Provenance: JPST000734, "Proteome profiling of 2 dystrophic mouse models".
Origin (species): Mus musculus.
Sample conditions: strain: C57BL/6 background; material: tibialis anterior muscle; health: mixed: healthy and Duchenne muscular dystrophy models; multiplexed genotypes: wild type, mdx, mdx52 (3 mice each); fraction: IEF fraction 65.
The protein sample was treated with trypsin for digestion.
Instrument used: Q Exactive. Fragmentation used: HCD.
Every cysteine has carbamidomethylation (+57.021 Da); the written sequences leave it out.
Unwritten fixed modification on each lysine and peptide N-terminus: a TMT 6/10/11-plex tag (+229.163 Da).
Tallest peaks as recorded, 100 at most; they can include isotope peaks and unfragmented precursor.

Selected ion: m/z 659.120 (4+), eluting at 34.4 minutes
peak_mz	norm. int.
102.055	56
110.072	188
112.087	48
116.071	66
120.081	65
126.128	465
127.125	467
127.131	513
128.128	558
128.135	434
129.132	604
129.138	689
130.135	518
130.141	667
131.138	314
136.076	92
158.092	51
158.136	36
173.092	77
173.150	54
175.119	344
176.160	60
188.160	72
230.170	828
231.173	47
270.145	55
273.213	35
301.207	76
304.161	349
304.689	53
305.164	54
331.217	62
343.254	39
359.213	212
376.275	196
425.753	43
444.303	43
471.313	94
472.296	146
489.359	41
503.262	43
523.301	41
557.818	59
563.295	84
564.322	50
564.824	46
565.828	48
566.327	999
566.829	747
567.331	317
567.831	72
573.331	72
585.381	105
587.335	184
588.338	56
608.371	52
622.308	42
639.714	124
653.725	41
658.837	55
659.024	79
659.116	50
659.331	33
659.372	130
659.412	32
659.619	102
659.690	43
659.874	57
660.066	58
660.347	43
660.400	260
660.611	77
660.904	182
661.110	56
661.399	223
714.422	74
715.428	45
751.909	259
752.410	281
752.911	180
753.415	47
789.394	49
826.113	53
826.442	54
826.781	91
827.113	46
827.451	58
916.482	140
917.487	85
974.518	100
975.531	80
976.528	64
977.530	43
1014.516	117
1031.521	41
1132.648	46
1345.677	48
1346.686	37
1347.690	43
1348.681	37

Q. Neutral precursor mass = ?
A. 2632.451 Da, found by subtracting 1.00728 from the m/z and multiplying the difference by 4.

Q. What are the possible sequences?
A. EILESDGKGDPNKPSGFR, probability 0.99

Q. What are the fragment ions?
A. immonium E 102.06; immonium R-17 112.09; immonium F 120.08; reporter ion 126.13; reporter ion 127.13; reporter ion 127.13; reporter ion 128.13; reporter ion 128.14; reporter ion 129.13; reporter ion 129.14; reporter ion 130.14; reporter ion 130.14; reporter ion 131.14; y1-17 158.09; y1 175.12; tag ion 230.17; tag ion isotope 231.17; a1 331.22; b1 359.21; a2 444.30; b2 472.30; y8-17^2 557.82; y5 563.30; y8^2 566.33; y8^2 isotope 566.83; y8^2 2nd isotope 567.33; y8^2 3rd isotope 567.83; y12^3 573.33; b3 585.38; int(DGKG) 587.34; int(DGKG) isotope 588.34; precursor^4 659.12; precursor^4 isotope 659.37; precursor^4 2nd isotope 659.62; precursor^4 3rd isotope 659.87; b4 714.42; b4 isotope 715.43; b10^2 751.91; b10^2 isotope 752.41; b10^2 2nd isotope 752.91; b10^2 3rd isotope 753.42; b6 916.48; b6 isotope 917.49